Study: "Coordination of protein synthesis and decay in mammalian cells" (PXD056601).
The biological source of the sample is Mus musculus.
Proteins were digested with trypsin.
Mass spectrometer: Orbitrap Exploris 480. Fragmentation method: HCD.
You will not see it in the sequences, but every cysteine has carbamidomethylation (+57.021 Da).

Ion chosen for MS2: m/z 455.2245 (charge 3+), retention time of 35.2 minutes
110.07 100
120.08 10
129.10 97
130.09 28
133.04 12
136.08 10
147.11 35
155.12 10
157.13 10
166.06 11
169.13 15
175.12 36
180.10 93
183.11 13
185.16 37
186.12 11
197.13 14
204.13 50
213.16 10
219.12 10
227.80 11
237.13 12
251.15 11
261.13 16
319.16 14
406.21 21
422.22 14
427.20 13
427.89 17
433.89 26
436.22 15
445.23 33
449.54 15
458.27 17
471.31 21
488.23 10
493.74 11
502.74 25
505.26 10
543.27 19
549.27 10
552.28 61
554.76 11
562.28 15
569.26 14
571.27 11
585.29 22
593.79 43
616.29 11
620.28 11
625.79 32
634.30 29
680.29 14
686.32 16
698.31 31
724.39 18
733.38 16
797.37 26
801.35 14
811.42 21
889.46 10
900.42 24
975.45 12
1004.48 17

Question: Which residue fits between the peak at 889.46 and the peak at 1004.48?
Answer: Gap: 115.02 | Match: aspartate (D) | Residue mass: 115.03

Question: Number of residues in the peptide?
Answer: 12 residues.

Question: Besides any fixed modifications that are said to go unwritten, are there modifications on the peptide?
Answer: Yes, report oxidation on M2.

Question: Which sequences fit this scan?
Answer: LM(+15.99)VDGDRNKDGK, probability 99%

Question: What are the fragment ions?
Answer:
y1 147.11
y2 204.13
y3 319.16
y8 889.46
y8^2+ 445.23
y9 1004.48
y9^2+ 502.74
y10^2+ 552.28
y11^2+ 625.79
b2 261.13
y1-H2O 129.10
y1-NH3 130.09
y2-H2O 186.12
y8-H2O^2+ 436.22
y9-H2O^2+ 493.74
y10-H2O^2+ 543.27
y11-CH4SO^2+ 593.79
b2-CH4SO 197.13
precursor-CH4SO^3+ 433.89

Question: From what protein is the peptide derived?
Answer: Plastin-3 (Pls3, Q99K51), residues 60 to 71.